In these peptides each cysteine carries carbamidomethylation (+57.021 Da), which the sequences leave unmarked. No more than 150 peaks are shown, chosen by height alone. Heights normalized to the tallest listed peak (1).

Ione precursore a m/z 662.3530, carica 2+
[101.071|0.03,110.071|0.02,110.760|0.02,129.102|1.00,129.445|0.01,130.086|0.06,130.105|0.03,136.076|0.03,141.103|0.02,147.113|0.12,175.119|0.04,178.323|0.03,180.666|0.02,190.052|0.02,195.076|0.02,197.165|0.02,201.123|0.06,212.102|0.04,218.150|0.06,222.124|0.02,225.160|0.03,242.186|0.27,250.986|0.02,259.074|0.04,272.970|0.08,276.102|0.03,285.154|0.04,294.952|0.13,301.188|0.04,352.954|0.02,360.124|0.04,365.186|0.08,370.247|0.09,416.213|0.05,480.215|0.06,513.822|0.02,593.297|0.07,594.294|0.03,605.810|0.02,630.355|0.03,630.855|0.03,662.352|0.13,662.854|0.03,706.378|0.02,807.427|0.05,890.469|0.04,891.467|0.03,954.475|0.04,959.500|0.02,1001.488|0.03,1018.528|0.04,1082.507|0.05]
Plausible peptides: {"LKQM(ox)TLLDM(ox)AK": 0.99}
PTMs: oxidation on M4 and oxidation on M9
Monoisotopic mass: 1322.6938 Da
Precursor error: -1.8 ppm
Intensity explained: 76%
Backbone bonds with an ion: 10 of 10
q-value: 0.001
Precursor neutral mass: 1322.691 Da
Order not fixed by the main ion series: none
Annotation:
129.102,y1-H2O
242.186,b2
662.352,parent++
147.113,y1
370.247,b3
365.186,y3
593.297,y5
218.150,y2
201.123,y2-NH3
130.086,y1-NH3
480.215,y4
1082.507,y9
416.213,y4-CH4SO
807.427,y7
954.475,y8
1018.528,y9-CH4SO
301.188,y3-CH4SO
890.469,y8-CH4SO
630.355,parent-CH4SO++
662.854,parent++ isotope
225.160,b2-NH3
630.855,parent-CH4SO++ isotope
130.105,y1-H2O isotope
891.467,y8-CH4SO isotope
101.071,imm Q
706.378,y6
605.810,y10++

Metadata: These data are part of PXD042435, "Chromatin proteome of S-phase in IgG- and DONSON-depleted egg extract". The sample material stems from Xenopus laevis. Recorded for this sample: material: egg extract replicating chromatin; fraction: band 04. The sample was digested using trypsin. Spectra were acquired on Orbitrap Fusion Lumos.